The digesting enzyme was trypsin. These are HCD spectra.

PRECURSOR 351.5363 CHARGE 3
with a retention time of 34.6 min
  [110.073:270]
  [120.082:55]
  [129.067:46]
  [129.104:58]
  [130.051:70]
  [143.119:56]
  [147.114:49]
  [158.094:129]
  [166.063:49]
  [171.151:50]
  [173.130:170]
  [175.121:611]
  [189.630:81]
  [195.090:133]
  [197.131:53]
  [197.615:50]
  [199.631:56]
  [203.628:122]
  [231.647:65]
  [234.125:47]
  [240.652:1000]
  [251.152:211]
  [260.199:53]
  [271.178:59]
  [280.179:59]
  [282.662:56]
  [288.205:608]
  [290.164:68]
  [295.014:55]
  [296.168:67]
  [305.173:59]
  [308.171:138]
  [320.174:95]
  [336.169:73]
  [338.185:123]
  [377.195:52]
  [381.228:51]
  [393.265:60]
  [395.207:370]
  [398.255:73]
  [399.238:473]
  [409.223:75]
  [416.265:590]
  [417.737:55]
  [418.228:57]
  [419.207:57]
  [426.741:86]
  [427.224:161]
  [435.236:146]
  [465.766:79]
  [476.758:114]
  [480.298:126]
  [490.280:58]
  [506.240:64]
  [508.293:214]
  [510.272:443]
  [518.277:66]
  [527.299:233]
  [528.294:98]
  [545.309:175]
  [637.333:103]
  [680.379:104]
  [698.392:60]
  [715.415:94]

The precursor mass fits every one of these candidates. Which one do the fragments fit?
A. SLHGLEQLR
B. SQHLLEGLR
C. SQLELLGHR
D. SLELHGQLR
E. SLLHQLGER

It's A: SLHGLEQLR. b and y ion matches: 10 for A, 3 for B, 1 for C, 5 for D and 3 for E.

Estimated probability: 99%
Peak labels: 110.073 is imm H, 158.094 is y1-NH3, 173.130 is a2, 175.121 is y1, 195.090 is int HG, 251.152 is int LH, 271.178 is y2-NH3, 288.205 is y2, 320.174 is b3-H2O, 338.185 is b3, 377.195 is b4-H2O, 395.207 is b4, 398.255 is y3-H2O, 399.238 is y3-NH3, 416.265 is y3, 417.737 is y7-H2O++, 418.228 is y7-NH3++, 426.741 is y7++, 480.298 is a5, 490.280 is b5-H2O, 508.293 is b5, 527.299 is y4-H2O, 545.309 is y4, 637.333 is b6, 698.392 is y6-NH3, 715.415 is y6